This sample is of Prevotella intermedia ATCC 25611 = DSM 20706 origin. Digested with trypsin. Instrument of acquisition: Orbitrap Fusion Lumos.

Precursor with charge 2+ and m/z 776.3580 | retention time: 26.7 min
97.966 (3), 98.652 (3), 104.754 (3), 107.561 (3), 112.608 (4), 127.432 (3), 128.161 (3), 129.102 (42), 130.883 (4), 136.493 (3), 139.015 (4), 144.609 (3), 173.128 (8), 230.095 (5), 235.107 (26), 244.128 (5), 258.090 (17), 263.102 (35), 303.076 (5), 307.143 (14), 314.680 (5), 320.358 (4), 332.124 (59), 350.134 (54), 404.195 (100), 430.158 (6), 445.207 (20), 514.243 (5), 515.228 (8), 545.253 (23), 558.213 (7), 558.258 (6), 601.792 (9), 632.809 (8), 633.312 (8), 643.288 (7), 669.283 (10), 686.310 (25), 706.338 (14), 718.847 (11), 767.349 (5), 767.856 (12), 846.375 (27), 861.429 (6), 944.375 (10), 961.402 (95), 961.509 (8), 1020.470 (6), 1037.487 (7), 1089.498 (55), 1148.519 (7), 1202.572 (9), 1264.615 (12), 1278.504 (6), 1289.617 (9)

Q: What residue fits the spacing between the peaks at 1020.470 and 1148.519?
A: Gap of 128.049 observed, consistent with residue mass 128.059 for glutamine (Q).

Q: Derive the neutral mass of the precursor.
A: Using (m/z − 1.00728) × 2, the mass is 1550.701 Da.

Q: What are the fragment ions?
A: {"404.195": "y3", "961.402": "y8", "332.124": "b3-H2O", "1089.498": "y9", "350.134": "b3", "129.102": "y1-H2O", "263.102": "b2", "846.375": "y7", "235.107": "a2", "545.253": "y9(2+)", "445.207": "b4-H2O", "258.090": "int(PC[+57.0215])", "307.143": "y2", "706.338": "b6", "718.847": "y12(2+)", "944.375": "y8-NH3", "1289.617": "y11", "601.792": "y10(2+)", "1202.572": "y10", "515.228": "y4-NH3", "1148.519": "b10", "643.288": "y5-NH3", "430.158": "int(DGEQ)", "1020.470": "b9", "230.095": "int(PC[+57.0215]-CO)", "244.128": "int(KD)", "767.349": "prec-H2O(2+)", "514.243": "y4-H2O"}

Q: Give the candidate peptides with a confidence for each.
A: DFSIKDGEQQPC[+57.0215]K
Match confidence: confident, 99%

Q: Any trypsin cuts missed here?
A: Yes: after K5 (1 in all).

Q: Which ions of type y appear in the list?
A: y2, y3, y7, y8, y9, y10, y11 and y12.

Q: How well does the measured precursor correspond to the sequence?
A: A theoretical m/z of 776.3590 puts the error at -1.3 ppm.